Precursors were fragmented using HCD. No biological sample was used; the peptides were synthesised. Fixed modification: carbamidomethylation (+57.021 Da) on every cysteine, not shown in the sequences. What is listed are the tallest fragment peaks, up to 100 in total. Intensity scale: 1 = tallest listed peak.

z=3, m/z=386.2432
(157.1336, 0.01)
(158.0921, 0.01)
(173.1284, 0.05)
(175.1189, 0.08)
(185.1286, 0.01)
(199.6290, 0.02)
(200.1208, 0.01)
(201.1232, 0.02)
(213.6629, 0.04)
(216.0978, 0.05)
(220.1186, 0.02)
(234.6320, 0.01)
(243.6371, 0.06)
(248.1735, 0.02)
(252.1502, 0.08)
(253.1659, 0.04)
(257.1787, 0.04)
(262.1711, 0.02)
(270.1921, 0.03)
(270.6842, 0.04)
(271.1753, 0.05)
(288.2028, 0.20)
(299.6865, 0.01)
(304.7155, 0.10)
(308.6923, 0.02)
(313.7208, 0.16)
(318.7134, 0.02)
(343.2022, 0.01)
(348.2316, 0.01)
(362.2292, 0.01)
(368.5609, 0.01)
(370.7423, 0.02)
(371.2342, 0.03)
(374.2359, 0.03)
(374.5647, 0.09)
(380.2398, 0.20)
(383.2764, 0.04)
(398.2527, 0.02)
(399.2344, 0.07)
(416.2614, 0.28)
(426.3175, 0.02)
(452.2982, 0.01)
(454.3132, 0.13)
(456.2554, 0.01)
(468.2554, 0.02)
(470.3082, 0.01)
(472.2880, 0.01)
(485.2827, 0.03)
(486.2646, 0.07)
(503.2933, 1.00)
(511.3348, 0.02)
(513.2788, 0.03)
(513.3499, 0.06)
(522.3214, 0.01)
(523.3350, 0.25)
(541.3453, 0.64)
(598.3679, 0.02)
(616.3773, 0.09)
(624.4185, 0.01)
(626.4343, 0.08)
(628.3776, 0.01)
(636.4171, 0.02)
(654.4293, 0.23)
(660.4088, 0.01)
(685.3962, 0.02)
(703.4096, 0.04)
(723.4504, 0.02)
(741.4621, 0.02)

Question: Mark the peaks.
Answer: 503.2933: y4; 541.3453: b5; 416.2614: y3; 523.3350: b5-H2O; 654.4293: b6; 380.2398: parent-H2O(3+); 288.2028: y2; 454.3132: b4; 616.3773: y5; 252.1502: y4(2+); 626.4343: a6; 175.1189: y1; 399.2344: y3-NH3; 486.2646: y4-NH3; 513.3499: a5; 243.6371: y4-NH3(2+); 216.0978: int(SQ); 271.1753: b5(2+); 173.1284: int(SL-CO); 383.2764: b3; 253.1659: b2-NH3; 703.4096: y6; 485.2827: y4-H2O; 371.2342: b7(2+); 270.1921: b2; 308.6923: y5(2+); 426.3175: a4; 685.3962: y6-H2O; 201.1232: int(SL); 636.4171: b6-H2O; 262.1711: b5-H2O(2+); 318.7134: b6-H2O(2+); 741.4621: b7; 598.3679: y5-H2O; 398.2527: y3-H2O; 723.4504: b7-H2O; 185.1286: int(LA); 299.6865: y5-H2O(2+); 157.1336: int(LA-CO); 200.1208: y3-NH3(2+); 343.2022: y6-H2O(2+); 522.3214: y9(2+); 362.2292: b7-H2O(2+); 158.0921: y1-NH3

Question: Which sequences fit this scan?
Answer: LRLASLSQLR
Estimated probability: 0.99

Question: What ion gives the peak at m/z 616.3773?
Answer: For m/z 616.3773, the assignment is y5: the last 5 residues (LSQLR), charge 1+.

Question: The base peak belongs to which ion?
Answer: m/z 503.2933 is labelled y4, which refers to the last 4 residues (SQLR), charge 1+.

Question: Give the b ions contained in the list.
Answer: b2, b3, b4, b5, b6 and b7.

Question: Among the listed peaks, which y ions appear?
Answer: y1, y2, y3, y4, y5, y6 and y9.